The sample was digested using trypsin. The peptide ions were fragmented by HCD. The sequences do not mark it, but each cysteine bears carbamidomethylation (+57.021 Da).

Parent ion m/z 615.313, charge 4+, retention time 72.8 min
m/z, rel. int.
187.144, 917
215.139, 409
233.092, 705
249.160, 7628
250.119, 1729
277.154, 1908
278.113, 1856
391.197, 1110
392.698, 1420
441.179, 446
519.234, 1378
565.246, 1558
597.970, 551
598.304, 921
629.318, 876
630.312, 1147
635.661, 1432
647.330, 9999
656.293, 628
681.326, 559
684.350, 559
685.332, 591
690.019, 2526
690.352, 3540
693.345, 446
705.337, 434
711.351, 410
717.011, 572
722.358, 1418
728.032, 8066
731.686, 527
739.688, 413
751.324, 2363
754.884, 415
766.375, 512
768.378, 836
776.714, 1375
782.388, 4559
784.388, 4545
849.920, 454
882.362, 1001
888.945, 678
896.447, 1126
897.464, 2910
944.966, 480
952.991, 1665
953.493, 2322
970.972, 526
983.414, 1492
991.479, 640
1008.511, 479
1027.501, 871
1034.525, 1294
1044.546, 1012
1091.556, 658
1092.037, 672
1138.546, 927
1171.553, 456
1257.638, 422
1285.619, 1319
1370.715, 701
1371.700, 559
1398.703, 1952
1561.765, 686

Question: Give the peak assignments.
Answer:
m/z 647.330: y5
m/z 784.388: y6 +H
m/z 392.698: y6^2+
m/z 897.464: y7 +L
m/z 1044.546: y8 +F
m/z 896.447: y14^2+
m/z 597.970: y14^3+
m/z 952.991: y15^2+ +L
m/z 635.661: y15^3+
m/z 1034.525: y16^2+ +Y
m/z 690.019: y16^3+
m/z 1091.556: y17^2+ +N
m/z 728.032: y17^3+
m/z 782.388: y18^3+ +Y
m/z 277.154: b2 +IY
m/z 391.197: b3 +N
m/z 1561.765: b12
m/z 629.318: y5-18
m/z 630.312: y5-17
m/z 766.375: y6-18
m/z 249.160: a2
m/z 250.119: YN-28 internal
m/z 278.113: YN internal
m/z 441.179: YNY internal
m/z 598.304: y14^3+ isotope
m/z 690.352: y16^3+ isotope
m/z 953.493: y15^2+ isotope

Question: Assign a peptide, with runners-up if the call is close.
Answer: IYNYLNRIGCFFLHPRCSK (99%)
Probable second peptide in the scan: TLEGEFSVTMWSSDEK, charge 3, m/z 615.94; its peaks: b2 215.139, y5 565.246, y6 751.324, y7 882.362, y8 983.414